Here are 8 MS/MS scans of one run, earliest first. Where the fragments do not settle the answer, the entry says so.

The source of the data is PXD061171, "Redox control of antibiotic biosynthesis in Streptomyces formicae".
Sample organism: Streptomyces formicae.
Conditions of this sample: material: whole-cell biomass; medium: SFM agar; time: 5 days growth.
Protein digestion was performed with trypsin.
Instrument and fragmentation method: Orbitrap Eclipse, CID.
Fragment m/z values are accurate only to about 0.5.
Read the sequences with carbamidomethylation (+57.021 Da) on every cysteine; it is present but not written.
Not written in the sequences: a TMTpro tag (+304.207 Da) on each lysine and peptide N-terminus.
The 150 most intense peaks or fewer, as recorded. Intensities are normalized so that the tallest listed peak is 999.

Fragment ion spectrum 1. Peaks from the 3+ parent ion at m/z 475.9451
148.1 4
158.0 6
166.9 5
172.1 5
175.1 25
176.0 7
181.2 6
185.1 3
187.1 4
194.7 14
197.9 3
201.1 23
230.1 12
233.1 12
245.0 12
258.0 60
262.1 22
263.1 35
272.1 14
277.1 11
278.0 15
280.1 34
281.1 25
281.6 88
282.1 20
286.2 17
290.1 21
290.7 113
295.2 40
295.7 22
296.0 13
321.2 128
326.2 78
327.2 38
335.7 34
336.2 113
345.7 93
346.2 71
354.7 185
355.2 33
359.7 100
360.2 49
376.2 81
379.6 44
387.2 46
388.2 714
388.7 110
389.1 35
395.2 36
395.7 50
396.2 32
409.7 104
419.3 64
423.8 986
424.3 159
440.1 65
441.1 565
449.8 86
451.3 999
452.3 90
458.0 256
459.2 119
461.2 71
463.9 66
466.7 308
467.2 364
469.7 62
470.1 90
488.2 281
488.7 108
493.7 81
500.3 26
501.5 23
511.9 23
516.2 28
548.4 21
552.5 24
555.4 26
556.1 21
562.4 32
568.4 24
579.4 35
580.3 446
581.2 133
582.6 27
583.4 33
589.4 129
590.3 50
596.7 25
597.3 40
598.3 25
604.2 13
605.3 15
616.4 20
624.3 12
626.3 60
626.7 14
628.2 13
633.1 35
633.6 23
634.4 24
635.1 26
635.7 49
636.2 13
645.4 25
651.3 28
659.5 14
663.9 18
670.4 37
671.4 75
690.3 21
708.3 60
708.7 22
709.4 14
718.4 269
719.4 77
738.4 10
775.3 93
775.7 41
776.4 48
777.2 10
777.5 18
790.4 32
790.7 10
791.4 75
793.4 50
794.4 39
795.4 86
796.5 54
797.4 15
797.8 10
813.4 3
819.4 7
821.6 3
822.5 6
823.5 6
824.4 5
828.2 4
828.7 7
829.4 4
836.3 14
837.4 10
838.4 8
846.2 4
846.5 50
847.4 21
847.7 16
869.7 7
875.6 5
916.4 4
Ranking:
#1 ANVEGAEK [confident, 99%]
Precursor mass error: +1.0 ppm
Matched intensity: 49%
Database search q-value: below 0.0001
Annotated peaks: 290.7: y2^2 | 345.7: y4-H2O^2 | 354.7: y4^2 | 359.7: b4^2 | 376.2: b1 | 388.2: b5^2 | 419.3: y5^2 | 423.8: b6^2 | 451.3: y1 | 452.3: y1+i | 470.1: precursor-H2O^3 | 488.2: b7^2 | 562.4: y2-H2O | 580.3: y2 | 581.2: y2+i | 589.4: b3 | 590.3: b3+i | 651.3: y3 | 708.3: y4 | 718.4: b4 | 719.4: b4+i | 775.3: b5 | 846.5: b6 | 847.4: b6+i

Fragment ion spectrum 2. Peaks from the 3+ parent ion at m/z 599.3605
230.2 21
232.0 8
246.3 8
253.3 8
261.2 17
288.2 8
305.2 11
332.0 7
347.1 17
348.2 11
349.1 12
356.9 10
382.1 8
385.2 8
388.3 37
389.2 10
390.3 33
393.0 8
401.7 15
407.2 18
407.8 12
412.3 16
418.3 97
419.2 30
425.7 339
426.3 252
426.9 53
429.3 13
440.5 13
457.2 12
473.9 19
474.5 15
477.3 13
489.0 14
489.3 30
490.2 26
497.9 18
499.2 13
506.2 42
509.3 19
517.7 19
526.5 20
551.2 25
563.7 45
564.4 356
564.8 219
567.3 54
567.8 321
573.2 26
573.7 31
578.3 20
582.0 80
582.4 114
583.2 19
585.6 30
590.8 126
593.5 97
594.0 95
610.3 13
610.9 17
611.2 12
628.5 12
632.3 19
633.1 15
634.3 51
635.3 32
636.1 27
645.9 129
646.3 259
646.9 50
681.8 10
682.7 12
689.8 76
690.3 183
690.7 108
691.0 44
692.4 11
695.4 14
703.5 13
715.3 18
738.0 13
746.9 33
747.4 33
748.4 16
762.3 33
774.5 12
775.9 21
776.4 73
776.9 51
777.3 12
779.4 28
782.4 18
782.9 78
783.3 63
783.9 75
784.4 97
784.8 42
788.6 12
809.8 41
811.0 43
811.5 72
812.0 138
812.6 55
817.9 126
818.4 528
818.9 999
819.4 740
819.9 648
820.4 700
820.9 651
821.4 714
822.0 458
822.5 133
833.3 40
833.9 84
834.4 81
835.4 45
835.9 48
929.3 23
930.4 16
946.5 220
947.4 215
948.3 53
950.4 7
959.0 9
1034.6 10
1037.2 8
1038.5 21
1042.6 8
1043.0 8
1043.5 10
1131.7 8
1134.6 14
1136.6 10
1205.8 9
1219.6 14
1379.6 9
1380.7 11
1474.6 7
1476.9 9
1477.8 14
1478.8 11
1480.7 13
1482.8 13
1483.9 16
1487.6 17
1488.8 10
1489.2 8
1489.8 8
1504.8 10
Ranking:
#1 IKPSQGAPYAR [probable, 90%]
Precursor mass error: -0.3 ppm
Matched intensity: 12%
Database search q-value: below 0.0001
Annotated peaks: 390.3: a1 | 418.3: b1 | 419.2: b1+i | 426.3: b2^2 | 489.3: y4-NH3 | 506.2: y4 | 582.0: b5^2 | 593.5: precursor-H2O^3 | 634.3: y6 | 646.3: b7^2 | 690.3: y10^2 | 762.3: y7 | 775.9: b9^2 | 811.5: b10^2 | 946.5: y9

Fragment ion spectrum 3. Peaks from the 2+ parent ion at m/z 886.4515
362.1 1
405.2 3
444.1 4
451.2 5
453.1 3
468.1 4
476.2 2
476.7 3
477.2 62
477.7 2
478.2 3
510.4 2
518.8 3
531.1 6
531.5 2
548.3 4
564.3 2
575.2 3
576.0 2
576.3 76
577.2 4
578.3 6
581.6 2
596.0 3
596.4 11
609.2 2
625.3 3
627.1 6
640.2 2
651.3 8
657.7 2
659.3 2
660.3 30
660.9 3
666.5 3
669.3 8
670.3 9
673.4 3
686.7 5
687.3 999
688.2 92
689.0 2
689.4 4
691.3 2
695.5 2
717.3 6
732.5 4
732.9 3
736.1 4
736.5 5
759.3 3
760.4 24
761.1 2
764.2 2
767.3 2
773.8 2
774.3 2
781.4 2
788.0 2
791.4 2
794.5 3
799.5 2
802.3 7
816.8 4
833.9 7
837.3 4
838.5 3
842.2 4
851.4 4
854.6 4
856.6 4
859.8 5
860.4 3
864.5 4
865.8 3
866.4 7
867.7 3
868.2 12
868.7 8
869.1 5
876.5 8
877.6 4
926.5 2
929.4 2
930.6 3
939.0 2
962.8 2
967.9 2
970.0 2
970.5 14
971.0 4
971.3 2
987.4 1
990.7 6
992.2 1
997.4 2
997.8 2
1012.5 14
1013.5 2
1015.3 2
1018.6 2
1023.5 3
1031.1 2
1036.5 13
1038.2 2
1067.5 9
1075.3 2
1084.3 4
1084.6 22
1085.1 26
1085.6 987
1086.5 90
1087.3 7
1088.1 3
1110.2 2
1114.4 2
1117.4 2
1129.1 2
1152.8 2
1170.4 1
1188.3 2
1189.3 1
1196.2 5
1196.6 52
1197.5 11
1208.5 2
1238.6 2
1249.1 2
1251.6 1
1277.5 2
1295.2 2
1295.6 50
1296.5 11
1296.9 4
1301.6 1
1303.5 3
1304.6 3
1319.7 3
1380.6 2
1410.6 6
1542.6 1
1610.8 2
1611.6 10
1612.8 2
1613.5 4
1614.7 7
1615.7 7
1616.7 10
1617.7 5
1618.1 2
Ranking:
#1 GDVPSPIDPPTGCR [probable, 90%]
Precursor mass error: -0.6 ppm
Matched intensity: 81%
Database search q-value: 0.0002
Annotated peaks: 477.2: b2 | 576.3: b3 | 577.2: b3+i | 687.3: y6 | 688.2: y6+i | 760.4: b5 | 1085.6: b8 | 1086.5: b8+i | 1196.6: y11 | 1197.5: y11+i | 1295.6: y12 | 1296.5: y12+i

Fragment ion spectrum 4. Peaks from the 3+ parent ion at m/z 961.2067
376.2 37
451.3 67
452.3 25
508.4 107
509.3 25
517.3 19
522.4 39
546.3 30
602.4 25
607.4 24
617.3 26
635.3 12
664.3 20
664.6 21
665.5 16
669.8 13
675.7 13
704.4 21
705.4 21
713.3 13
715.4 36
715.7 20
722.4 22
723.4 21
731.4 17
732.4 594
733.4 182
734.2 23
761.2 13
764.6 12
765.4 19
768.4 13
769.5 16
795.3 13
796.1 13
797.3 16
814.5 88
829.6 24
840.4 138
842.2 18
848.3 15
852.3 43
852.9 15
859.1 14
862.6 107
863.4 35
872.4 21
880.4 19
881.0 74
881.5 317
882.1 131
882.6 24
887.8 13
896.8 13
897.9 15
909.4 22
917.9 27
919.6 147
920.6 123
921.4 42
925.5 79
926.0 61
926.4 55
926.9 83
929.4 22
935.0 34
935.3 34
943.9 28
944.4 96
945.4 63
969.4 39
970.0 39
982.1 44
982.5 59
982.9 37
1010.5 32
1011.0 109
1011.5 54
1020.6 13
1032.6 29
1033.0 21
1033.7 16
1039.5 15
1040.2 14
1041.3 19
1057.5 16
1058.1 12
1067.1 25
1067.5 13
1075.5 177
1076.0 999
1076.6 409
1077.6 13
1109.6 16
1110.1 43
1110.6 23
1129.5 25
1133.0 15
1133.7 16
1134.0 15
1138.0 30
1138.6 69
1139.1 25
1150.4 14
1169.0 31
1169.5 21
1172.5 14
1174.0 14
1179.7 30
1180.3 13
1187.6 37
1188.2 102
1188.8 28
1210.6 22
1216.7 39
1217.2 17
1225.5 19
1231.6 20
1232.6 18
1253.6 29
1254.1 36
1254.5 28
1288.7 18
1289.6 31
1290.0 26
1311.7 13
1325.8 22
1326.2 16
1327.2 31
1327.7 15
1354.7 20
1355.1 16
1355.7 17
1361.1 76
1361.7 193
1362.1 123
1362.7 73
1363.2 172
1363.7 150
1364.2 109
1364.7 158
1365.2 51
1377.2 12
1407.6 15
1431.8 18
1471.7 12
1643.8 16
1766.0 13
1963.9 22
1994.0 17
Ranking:
#1 AGIADPDRPTGSFLFLGPTGVGK [confident, 99%]
Precursor mass error: -0.4 ppm
Matched intensity: 35%
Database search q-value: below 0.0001
Annotated peaks: 376.2: b1 | 451.3: y1 | 452.3: y1+i | 508.4: y2 | 509.3: y2+i | 546.3: b3 | 607.4: y3 | 704.4: a5 | 732.4: b5 | 733.4: b5+i | 829.6: b6 | 862.6: y6 | 863.4: y6+i | 919.6: y7 | 925.5: b15^2 | 944.4: b7 | 945.4: b7+i | 982.1: b16^2 | 1011.0: b17^2 | 1032.6: y8 | 1076.0: y18^2 | 1187.6: b21^2

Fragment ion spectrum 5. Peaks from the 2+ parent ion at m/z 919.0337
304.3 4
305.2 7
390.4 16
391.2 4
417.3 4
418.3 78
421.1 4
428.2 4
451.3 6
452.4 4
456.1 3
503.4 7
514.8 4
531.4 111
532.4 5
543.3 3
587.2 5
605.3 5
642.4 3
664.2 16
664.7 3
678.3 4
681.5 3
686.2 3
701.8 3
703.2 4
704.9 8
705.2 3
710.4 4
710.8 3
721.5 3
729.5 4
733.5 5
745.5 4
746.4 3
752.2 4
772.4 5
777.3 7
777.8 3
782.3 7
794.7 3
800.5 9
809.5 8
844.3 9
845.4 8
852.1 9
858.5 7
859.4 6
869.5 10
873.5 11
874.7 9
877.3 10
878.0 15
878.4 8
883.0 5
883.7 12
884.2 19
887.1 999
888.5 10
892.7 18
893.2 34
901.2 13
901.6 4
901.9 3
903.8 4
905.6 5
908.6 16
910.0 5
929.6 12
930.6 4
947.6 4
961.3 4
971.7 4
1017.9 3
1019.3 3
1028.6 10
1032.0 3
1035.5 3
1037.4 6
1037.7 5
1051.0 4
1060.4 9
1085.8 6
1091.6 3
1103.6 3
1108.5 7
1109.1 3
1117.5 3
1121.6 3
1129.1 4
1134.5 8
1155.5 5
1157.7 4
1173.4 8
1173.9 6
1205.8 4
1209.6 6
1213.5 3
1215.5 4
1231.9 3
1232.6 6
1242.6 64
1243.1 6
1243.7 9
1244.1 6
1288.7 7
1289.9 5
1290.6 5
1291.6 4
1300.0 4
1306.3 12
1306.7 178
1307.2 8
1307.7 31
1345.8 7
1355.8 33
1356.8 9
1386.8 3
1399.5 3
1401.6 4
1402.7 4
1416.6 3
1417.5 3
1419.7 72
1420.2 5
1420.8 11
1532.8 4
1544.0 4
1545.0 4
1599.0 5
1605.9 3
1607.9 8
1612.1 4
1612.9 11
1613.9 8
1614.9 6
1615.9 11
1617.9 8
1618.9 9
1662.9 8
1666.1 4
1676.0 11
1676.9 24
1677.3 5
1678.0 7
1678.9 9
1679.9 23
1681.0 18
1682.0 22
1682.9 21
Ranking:
#1 LLPTAEVGFLGM(+15.99)IR [possible, 60%]
#2 something else [possible, 40%]
Annotated peaks: 418.3: b1 | 531.4: b2 | 532.4: b2+i | 1306.7: y12 | 1419.7: y13

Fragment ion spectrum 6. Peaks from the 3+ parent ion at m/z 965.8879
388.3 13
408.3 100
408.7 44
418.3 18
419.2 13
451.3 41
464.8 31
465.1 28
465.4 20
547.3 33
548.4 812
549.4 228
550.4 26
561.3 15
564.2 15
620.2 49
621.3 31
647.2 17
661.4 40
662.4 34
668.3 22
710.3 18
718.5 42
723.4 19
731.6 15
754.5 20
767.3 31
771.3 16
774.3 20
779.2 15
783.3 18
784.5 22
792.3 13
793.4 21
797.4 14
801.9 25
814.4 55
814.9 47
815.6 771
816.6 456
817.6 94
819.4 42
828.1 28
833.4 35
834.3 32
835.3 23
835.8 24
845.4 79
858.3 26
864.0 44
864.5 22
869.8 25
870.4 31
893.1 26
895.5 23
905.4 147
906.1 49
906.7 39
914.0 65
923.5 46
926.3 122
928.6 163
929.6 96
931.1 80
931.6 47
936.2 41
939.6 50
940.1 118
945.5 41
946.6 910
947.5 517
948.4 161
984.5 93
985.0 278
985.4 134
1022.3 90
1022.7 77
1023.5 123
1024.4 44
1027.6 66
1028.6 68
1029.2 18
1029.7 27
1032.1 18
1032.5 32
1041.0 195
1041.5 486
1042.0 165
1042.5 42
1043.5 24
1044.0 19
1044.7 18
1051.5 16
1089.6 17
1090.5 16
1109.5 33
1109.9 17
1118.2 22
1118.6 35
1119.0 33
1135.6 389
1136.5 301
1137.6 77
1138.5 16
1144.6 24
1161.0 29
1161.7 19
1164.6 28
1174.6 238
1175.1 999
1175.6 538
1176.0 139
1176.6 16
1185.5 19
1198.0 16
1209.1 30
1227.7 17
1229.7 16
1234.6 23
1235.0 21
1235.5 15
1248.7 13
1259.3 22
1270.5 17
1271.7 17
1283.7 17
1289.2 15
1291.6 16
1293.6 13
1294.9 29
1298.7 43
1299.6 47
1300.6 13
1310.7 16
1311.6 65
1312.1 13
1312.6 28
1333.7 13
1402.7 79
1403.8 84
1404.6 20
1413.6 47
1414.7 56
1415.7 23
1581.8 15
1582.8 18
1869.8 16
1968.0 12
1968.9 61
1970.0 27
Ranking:
#1 LGGDWLPPSADPASSLVLPGIPK [confident, 99%]
Precursor mass error: +0.6 ppm
Matched intensity: 50%
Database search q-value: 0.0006
Annotated peaks: 408.3: y5^2 | 451.3: y1 | 548.4: y2 | 549.4: y2+i | 661.4: y3 | 718.5: y4 | 815.6: y5 | 816.6: y5+i | 833.4: b5 | 928.6: y6 | 929.6: y6+i | 946.6: b6 | 947.5: b6+i | 985.0: b17^2 | 1023.5: y18-H2O^2 or y18-NH3^2 | 1027.6: y7 | 1041.5: b18^2 | 1118.2: b20^2 | 1175.1: b21^2 | 1298.7: b10 | 1413.6: b11

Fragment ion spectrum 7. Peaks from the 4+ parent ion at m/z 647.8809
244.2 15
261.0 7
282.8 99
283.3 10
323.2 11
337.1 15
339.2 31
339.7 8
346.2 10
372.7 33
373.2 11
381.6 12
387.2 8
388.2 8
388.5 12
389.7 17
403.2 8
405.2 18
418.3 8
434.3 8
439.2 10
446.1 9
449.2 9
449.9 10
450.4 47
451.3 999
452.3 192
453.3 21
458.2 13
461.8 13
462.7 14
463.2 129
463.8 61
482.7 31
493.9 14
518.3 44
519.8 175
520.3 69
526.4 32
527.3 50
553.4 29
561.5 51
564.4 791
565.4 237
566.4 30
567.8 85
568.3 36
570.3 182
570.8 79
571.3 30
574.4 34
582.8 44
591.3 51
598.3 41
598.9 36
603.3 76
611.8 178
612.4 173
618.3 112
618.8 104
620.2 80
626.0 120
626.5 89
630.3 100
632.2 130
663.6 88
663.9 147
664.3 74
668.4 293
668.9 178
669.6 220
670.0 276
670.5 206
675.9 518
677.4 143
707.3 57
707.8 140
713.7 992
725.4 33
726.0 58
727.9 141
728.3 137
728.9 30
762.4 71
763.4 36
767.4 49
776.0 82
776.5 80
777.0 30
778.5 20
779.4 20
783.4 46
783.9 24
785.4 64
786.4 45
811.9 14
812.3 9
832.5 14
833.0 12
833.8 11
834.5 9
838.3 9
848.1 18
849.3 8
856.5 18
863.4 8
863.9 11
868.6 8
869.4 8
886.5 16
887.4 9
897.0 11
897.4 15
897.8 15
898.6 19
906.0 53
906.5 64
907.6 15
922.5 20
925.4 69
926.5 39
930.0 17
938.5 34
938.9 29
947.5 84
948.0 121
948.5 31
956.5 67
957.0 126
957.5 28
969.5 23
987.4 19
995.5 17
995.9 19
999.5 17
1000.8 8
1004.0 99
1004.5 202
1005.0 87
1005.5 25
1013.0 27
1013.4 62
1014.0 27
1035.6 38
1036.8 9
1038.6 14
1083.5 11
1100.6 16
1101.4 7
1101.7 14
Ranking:
#1 EGVTAYLTTLTEQVTLIK [confident, 99%]
Precursor mass error: -1.0 ppm
Matched intensity: 35%
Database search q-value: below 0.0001
Annotated peaks: 282.8: y2^2 | 451.3: y1 | 452.3: y1+i | 463.2: a2 or b6^2 | 564.4: y2 | 565.4: y2+i | 567.8: y7^2 | 611.8: b9-H2O^2 | 618.3: y8^2 | 668.4: b10-H2O^2 | 677.4: y3 or b10^2 | 725.4: y10^2 | 727.9: b11^2 | 762.4: b5 | 763.4: b5+i | 776.0: y11^2 | 925.4: b6 | 926.5: b6+i | 947.5: b15-H2O^2 | 1004.0: b16-H2O^2

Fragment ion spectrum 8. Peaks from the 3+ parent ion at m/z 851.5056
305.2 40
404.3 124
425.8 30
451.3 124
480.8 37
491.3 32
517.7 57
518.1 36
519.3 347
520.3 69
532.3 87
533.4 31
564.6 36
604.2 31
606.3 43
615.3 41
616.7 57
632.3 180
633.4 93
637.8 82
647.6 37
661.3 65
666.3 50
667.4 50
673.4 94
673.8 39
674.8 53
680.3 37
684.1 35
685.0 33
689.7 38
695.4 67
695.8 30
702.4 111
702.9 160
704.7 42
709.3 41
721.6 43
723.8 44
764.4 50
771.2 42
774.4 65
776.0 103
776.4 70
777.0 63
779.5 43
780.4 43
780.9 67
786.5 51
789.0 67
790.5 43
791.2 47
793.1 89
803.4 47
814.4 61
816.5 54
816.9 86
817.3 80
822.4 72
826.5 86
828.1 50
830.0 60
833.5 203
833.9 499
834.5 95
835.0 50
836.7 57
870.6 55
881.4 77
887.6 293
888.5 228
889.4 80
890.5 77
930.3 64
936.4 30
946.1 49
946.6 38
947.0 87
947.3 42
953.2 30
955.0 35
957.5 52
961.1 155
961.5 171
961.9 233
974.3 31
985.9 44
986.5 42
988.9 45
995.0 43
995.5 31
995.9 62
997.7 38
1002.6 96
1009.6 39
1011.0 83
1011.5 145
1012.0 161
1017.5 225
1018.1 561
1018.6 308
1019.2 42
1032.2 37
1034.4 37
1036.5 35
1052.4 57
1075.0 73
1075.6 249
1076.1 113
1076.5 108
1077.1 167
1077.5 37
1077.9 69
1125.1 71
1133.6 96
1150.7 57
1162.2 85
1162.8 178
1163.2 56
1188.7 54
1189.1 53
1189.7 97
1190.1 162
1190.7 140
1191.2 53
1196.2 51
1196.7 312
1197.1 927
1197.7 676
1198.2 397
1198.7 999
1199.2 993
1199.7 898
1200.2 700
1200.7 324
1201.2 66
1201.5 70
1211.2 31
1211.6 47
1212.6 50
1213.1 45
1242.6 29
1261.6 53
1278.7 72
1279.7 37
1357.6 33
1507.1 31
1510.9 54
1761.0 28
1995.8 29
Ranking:
#1 VDLPLKEFDLLEMLLR [probable, 90%]
Precursor mass error: +0.2 ppm
Matched intensity: 23%
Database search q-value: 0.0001
Annotated peaks: 404.3: b1 | 491.3: a2 | 519.3: b2 | 520.3: b2+i | 532.3: y4 | 533.4: y4+i | 632.3: b3 | 633.4: b3+i | 637.8: b6^2 | 661.3: y5 | 702.9: b7^2 | 774.4: y6 | 776.0: b8^2 | 833.9: b9^2 | 887.6: y7 | 947.0: b11^2 | 961.5: y13^2 | 1002.6: y8 | 1011.5: b12^2 | 1018.1: y14^2 | 1075.6: y15^2 | 1077.1: b13^2 | 1133.6: b14^2 | 1190.1: b15^2 | 1278.7: y10 | 1279.7: y10+i